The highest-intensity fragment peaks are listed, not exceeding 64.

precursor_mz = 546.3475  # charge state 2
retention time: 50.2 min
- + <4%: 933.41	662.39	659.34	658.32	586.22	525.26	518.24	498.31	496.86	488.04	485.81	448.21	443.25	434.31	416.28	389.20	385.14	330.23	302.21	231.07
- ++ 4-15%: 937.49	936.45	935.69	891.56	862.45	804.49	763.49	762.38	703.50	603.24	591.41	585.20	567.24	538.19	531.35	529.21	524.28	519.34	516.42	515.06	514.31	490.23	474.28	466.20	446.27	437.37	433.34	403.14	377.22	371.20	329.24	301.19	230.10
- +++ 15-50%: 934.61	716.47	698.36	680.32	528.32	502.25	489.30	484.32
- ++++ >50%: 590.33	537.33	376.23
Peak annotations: 371.20 [b4-H2O+], 376.23 [y1+], 377.22 [y1+ isotope], 389.20 [b4+], 437.37 [y6-H2O++], 446.27 [y6++], 474.28 [a5+], 484.32 [b5-H2O+], 489.30 [y2+], 490.23 [y2+ isotope], 502.25 [b5+], 537.33 [precursor-H2O++], 585.20 [b6-H2O+], 586.22 [b6-H2O+ isotope], 590.33 [y3+], 591.41 [y3+ isotope], 603.24 [b6+], 698.36 [b7-H2O+], 703.50 [y4+], 716.47 [b7+], 804.49 [y5+], 891.56 [y6+]
Proposed peptides:
1) VTSTLTIK[TMT6plex], probability 0.99
Modifications: a TMT 6/10/11-plex tag on K8; Molecular formula: C46[13C]4H91N10[15N]O15; Precursor error: +0.3 ppm; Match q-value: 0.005; Precursor neutral mass: 1090.680 Da; Residues the ladder does not order: V1-T2

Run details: The sample was prepared from Homo sapiens. Exploratory study of the host proteome in bronchoalveolar lavage fluid supernatant from tuberculosis patients, comparing active pretreatment TB cases with clinically cured patients at the end of standard 6-month therapy (one of whom later relapsed). All ten patient samples were multiplexed in a single TMT 10-plex set and fractionated into 10 fractions before LC-MS. BALF supernatant filtered, concentrated, albumin/IgG depleted, acetone precipitated, FASP trypsin digestion, TMT 10-plex labelling, pooled, C18 StageTip high-pH fractionation (10 fractions); nanoLC C18, Orbitrap Fusion Lumos, positive DDA SPS-MS3. Conditions of this sample: material: bronchoalveolar lavage fluid supernatant; mixed groups: active TB pretreatment and end of treatment in one TMT set; extract: albumin and IgG depleted, C18 StageTip fractionated peptides; fraction: fraction 4. Peptides were produced with trypsin as the protease. The measurements used Orbitrap Fusion Lumos as the mass spectrometer and CID for fragmentation. Fragment m/z values are accurate only to about 0.5.